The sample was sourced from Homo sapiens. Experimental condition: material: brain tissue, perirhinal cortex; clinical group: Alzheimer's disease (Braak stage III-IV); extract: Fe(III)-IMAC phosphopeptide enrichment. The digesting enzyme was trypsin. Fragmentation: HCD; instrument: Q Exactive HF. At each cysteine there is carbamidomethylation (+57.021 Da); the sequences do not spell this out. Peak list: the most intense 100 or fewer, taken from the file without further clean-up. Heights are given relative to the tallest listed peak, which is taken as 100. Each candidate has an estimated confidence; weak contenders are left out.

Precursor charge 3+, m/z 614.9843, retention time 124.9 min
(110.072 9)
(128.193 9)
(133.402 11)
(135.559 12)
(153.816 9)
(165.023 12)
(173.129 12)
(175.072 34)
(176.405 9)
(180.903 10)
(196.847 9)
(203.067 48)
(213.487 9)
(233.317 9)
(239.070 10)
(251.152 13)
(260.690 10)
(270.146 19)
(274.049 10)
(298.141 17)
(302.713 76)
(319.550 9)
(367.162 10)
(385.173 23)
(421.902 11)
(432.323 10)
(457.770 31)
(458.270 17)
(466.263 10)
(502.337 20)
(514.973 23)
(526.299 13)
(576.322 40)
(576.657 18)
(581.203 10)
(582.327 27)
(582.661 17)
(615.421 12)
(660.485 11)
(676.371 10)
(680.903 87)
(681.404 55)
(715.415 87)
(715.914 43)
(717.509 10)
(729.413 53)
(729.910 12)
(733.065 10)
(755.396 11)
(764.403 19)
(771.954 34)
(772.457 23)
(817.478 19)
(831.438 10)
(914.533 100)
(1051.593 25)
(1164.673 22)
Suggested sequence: DSLS[+79.9663]PVLHPSDLILTR, probability 99%
Modified residues: phosphorylation on S4 | Elemental formula: C78H132N21O28P | Theoretical neutral mass: 1841.9288 Da | Bond coverage: 8 of 15 | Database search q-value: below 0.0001 | From protein: GPN-loop GTPase 1 (GPN1, Q9HCN4) | Taxon: Homo sapiens
Ions assigned: 502.337 = y4 | 817.478 = y7 | 914.533 = y8 | 457.770 = y8²⁺ | 1051.593 = y9 | 526.299 = y9²⁺ | 1164.673 = y10 | 680.903 = y12²⁺ | 764.403 = y13²⁺ | 203.067 = b2 | 715.415 = y13-H3PO4²⁺ | 755.396 = y13-H2O²⁺ | 771.954 = y14-H3PO4²⁺ | 298.141 = b3-H2O | 385.173 = b4-H3PO4 | 831.438 = b8-H3PO4 | 175.072 = a2 | 582.327 = p-H3PO4³⁺ | 251.152 = internal-LH | 110.072 = imm. H | 458.270 = y8²⁺ isotope | 582.661 = p-H3PO4³⁺ isotope | 681.404 = y12²⁺ isotope | 715.914 = y13-H3PO4²⁺ isotope | 772.457 = y14-H3PO4²⁺ isotope